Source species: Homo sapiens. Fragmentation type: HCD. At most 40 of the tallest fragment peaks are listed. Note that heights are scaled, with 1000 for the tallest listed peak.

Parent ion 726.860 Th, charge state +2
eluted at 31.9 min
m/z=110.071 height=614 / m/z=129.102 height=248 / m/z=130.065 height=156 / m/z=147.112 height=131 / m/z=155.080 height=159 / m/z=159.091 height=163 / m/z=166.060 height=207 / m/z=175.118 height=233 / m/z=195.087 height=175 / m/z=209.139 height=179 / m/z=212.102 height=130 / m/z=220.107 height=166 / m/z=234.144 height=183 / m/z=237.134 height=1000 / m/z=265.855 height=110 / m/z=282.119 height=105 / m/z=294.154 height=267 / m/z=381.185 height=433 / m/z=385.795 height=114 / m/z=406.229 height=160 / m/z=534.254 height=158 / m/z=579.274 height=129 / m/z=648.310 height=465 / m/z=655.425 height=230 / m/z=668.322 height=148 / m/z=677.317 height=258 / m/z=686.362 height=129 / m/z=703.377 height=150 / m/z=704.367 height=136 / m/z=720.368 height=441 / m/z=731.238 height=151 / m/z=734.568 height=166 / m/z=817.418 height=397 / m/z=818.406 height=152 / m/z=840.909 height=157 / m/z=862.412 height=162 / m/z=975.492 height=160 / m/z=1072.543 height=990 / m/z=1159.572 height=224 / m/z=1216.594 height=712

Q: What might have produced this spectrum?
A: VHGSPTGPGAWTASK - 90%

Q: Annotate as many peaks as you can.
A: 237.134 is b2 | 1072.543 is y11 | 1216.594 is y13 | 110.071 is imm. H | 720.368 is y7 | 381.185 is b4 | 817.418 is y8 | 294.154 is b3 | 129.102 is y1-H2O | 1159.572 is y12 | 234.144 is y2 | 209.139 is a2 | 195.087 is internal-HG | 159.091 is imm. W | 406.229 is y4 | 975.492 is y10 | 155.080 is internal-GP | 668.322 is y14-H2O^2 | 147.112 is y1 | 212.102 is internal-GPG | 282.119 is internal-HGS

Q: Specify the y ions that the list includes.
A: y1, y2, y4, y7, y8, y10, y11, y12 and y13.